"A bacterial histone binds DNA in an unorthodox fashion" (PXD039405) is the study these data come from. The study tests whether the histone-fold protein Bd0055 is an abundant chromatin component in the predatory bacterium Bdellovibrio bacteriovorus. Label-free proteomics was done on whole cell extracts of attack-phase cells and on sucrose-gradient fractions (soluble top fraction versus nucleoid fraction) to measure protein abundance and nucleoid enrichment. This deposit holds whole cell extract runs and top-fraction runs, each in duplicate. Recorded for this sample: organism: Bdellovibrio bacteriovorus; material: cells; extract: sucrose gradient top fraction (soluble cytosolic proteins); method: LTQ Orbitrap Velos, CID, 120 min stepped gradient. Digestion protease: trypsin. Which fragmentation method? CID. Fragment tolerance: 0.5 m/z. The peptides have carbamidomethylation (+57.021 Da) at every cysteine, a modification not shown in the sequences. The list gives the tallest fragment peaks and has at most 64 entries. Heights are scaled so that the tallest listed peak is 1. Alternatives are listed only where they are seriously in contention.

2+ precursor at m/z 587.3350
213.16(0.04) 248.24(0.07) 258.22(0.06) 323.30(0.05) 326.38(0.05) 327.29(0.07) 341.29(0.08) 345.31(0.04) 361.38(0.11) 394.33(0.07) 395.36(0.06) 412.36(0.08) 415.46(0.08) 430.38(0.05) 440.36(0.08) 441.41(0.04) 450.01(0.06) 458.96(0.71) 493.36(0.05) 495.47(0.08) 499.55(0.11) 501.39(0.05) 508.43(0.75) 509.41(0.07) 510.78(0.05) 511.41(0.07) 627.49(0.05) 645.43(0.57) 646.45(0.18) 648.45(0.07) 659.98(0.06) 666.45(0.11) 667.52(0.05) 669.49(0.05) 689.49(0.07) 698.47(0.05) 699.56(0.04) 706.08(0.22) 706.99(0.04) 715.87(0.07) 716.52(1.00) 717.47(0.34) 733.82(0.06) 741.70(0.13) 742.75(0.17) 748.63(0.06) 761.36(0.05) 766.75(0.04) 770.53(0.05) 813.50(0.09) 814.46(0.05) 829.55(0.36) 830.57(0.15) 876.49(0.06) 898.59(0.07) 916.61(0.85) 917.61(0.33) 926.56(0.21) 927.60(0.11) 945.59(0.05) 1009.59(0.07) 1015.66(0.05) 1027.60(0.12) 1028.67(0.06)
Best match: TGVSLAHFLTK
Posterior probability: 99%
Calculated monoisotopic mass: 1172.6554 Da
Error: +0.1 ppm
Explained intensity: 79%
Backbone bonds with an ion: 9 of 10
Protein: UDP-N-acetylmuramoylalanine--D-glutamate ligase (murD, Q6MIF8)
Protein positions: 21-31
Organism: Bdellovibrio bacteriovorus
Observed mass: 1172.655 Da
Order not shown by the fragments: T1-G2
What each peak is:
213.16(0.04)[?] 248.24(0.07)[y2] 258.22(0.06)[b3] 323.30(0.05)[y5^2] 326.38(0.05)[?] 327.29(0.07)[b4-H2O] 341.29(0.08)[?] 345.31(0.04)[b4] 361.38(0.11)[y3] 394.33(0.07)[?] 395.36(0.06)[?] 412.36(0.08)[?] 415.46(0.08)[y7^2] 430.38(0.05)[a5] 440.36(0.08)[b5-H2O] 441.41(0.04)[?] 450.01(0.06)[?] 458.96(0.71)[y8^2] 493.36(0.05)[?] 495.47(0.08)[?] 499.55(0.11)[y9-H2O^2] 501.39(0.05)[a6] 508.43(0.75)[y4] 509.41(0.07)[y4 isotope] 510.78(0.05)[?] 511.41(0.07)[b6-H2O] 627.49(0.05)[y5-H2O] 645.43(0.57)[y5] 646.45(0.18)[y5 isotope] 648.45(0.07)[b7-H2O] 659.98(0.06)[?] 666.45(0.11)[b7] 667.52(0.05)[b7 isotope] 669.49(0.05)[?] 689.49(0.07)[?] 698.47(0.05)[y6-H2O] 699.56(0.04)[?] 706.08(0.22)[?] 706.99(0.04)[?] 715.87(0.07)[?] 716.52(1.00)[y6] 717.47(0.34)[y6 isotope] 733.82(0.06)[?] 741.70(0.13)[?] 742.75(0.17)[?] 748.63(0.06)[?] 761.36(0.05)[?] 766.75(0.04)[?] 770.53(0.05)[?] 813.50(0.09)[b8] 814.46(0.05)[b8 isotope] 829.55(0.36)[y7] 830.57(0.15)[y7 isotope] 876.49(0.06)[?] 898.59(0.07)[?] 916.61(0.85)[y8] 917.61(0.33)[y8 isotope] 926.56(0.21)[b9] 927.60(0.11)[b9 isotope] 945.59(0.05)[?] 1009.59(0.07)[b10-H2O] 1015.66(0.05)[y9] 1027.60(0.12)[b10] 1028.67(0.06)[b10 isotope]